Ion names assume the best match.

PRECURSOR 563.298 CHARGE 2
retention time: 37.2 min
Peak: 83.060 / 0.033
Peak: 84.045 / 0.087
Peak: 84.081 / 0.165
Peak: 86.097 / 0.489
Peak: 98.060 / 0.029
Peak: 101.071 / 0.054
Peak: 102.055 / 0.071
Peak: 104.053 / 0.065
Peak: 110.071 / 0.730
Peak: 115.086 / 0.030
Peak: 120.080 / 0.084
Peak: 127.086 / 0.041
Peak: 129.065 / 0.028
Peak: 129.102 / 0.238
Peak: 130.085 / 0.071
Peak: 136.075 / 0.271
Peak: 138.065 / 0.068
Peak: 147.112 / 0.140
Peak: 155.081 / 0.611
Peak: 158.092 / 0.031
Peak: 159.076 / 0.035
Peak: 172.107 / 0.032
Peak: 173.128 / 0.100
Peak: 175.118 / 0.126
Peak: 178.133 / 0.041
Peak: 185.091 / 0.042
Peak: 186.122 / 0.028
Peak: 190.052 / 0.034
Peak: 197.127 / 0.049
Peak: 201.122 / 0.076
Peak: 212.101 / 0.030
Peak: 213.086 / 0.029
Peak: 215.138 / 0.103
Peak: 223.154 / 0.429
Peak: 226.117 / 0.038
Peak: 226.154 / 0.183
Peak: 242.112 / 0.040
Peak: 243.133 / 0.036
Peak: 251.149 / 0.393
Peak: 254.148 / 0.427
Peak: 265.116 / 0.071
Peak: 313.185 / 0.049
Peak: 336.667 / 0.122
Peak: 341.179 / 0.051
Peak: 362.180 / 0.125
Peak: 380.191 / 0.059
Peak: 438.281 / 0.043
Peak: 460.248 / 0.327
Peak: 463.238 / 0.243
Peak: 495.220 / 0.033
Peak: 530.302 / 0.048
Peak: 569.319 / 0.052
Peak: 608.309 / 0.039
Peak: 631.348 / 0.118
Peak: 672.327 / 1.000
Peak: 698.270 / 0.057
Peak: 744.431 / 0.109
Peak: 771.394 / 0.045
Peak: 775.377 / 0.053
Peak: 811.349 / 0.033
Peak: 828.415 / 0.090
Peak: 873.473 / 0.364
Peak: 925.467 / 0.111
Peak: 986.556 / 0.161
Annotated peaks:
mz,ion
175.118,y1
460.248,y4
672.327,y6
336.667,y6²⁺
771.394,y7
828.415,y8
925.467,y9
463.238,y9²⁺
201.122,b2
158.092,y1-NH3
173.128,a2
242.112,internal SPG
254.148,internal PGV
341.179,internal SPGV
86.097,Imm-L/I
Candidate peptides:
  LSPGVPDTPSR - very high, 99%
Molecular formula: C48H80N14O17
Theoretical neutral mass: 1124.5826 Da
Share of listed intensity explained: 36%
Bonds covered: 6 of 10
Protein match: Integrin beta (ITGB4, A0A671XA95)
Residues: 1575-1585
Order not shown by the fragments: L1-S2, P6-D7, T8-S10

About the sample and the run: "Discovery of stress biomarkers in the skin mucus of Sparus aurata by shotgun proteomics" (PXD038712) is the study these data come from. Organism: Sparus aurata. The sample was digested using trypsin. The mass spectrometer was Q Exactive.